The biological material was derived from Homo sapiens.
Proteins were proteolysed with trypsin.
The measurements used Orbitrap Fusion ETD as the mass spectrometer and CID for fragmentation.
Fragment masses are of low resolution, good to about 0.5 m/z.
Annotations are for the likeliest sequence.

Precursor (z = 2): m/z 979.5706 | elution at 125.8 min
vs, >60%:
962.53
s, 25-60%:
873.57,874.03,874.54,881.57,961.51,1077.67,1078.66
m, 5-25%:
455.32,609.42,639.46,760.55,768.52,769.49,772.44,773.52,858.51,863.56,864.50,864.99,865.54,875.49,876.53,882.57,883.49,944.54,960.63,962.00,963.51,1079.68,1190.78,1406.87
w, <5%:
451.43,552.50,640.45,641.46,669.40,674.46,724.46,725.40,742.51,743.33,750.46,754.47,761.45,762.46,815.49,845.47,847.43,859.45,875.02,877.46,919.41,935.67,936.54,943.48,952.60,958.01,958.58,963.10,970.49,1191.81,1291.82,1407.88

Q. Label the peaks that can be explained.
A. 451.43 = y1 | 639.46 = y3 | 768.52 = y4 | 1077.67 = y7 | 760.55 = y11^2 | 873.57 = y13^2 | 960.63 = y6-H2O | 962.53 = b9-H2O | 952.60 = a9 | 863.56 = b8-H2O or y5-H2O | 881.57 = y5 or b8 | 640.45 = y3 13C | 769.49 = y4 13C | 1078.66 = y7 13C

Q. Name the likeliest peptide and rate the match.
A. LVPELDTIVPLESTK[iTRAQ8plex] - 99%